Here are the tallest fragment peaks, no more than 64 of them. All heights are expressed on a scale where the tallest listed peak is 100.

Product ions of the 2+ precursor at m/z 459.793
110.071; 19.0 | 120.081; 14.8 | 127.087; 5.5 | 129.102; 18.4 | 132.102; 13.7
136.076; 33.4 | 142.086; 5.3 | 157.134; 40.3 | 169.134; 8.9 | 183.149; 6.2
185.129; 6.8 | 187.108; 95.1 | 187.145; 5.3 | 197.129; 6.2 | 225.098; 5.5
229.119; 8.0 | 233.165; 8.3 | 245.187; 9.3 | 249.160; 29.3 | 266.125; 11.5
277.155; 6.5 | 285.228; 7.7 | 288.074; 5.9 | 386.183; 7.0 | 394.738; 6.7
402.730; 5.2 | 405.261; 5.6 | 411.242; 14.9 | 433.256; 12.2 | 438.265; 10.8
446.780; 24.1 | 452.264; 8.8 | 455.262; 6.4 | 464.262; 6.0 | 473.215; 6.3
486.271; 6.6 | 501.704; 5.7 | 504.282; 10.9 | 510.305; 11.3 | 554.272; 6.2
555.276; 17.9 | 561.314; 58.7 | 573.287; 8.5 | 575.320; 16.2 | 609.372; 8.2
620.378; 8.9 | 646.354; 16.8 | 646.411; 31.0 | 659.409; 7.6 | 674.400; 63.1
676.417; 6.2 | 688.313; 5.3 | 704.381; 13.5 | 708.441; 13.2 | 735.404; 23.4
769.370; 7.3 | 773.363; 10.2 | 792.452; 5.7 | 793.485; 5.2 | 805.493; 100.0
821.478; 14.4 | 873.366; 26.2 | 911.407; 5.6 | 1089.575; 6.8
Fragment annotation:
132.102,y1 +I
245.187,y2 +I
609.372,y5 +HNI
708.441,y6 +V
805.493,y7 +P
561.314,b5
674.400,b6 +I
394.738,y7-NH3^2
183.149,a2
464.262,int VHNI
110.071,imm. H
Top hit: LPVHNIII - 35%; LYRQILL - 30%; IPVVHQLL - 20%
Different peptides fit this precursor.

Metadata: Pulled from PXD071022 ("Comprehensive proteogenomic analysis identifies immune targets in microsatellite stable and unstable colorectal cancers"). organism=Homo sapiens. Experimental condition: material: primary tumor tissue (colon); clinical group: colorectal adenocarcinoma; extract: HLA class I peptides (W6/32 immunoprecipitation). The peptides were measured without protease digestion. Measured on Orbitrap Ascend.